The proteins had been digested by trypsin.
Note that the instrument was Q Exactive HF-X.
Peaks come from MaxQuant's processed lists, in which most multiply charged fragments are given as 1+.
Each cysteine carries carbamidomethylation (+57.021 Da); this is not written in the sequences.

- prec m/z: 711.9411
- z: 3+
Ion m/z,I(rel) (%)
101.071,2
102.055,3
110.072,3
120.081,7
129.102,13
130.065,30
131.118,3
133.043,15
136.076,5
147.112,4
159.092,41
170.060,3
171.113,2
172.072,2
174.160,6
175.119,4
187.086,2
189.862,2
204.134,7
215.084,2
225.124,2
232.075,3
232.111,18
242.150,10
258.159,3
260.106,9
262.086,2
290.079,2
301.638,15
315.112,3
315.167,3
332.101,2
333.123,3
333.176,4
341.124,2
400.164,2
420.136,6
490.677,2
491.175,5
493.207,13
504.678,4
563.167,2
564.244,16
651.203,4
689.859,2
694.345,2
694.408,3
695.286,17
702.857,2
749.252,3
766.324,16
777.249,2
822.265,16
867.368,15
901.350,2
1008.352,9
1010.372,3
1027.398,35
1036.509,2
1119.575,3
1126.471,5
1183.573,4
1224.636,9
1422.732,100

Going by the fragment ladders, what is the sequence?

The 3+ precursor ion, m/z 711.9411, has neutral mass 2132.801 Da.

y series, C-terminal residue first, counted from water plus a proton (19.018):
y1 147.112: +128.094 = K
y2 204.134: +57.022 = G
y3 333.176: +129.042 = E
y4 493.207: +160.031 = C(+57.02)
y5 564.244: +71.037 = A
y6 695.286: +131.042 = M
y7 766.324: +71.038 = A
y8 867.368: +101.044 = T
y9 1027.398: +160.030 = C(+57.02)
y10 1126.471: +99.073 = V
The gap from the last y ion to the whole peptide (MH+) is 1007.34, which corresponds to an unresolved gap

With a proton (1.007) as the starting point, the b ladder from the N-terminus reads:
b2 260.106: +259.099 = possibly C(+57.02) + V, or M + Q
b3 420.136: +160.030 = C(+57.02)
b4 491.175: +71.039 = A
b5 651.203: +160.028 = C(+57.02)
b7 822.265: +171.062 = possibly G + N
b8 1008.352: +186.087 = W

Together the steps give [259.099 Da]CAC[171.062 Da]WVCTAMACEGK, with each open stretch written as its mass.

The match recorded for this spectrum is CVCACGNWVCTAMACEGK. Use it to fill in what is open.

259.099 = C(+57.02)V (calculated 259.099)
171.062 = GN (calculated 171.064)
Its calculated mass is 2132.803 Da, and the precursor gives 2132.801.

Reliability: firm
Fragment assignments: 102.055 immonium E, 129.102 y1-18, 133.043 a1, 147.112 y1, 159.092 immonium W, 172.072 int(GN), 204.134 y2, 232.075 int(CA), 232.111 a2, 260.106 b2, 262.086 int(CT), 290.079 int(CE), 315.112 int(CTA-18), 315.167 y3-18, 332.101 int(CGN), 333.123 int(CTA), 333.176 y3, 420.136 b3, 491.175 b4, 493.207 y4, 564.244 y5, 651.203 b5, 695.286 y6, 766.324 y7, 822.265 b7, 867.368 y8, 1008.352 b8, 1010.372 y9-17, 1027.398 y9, 1126.471 y10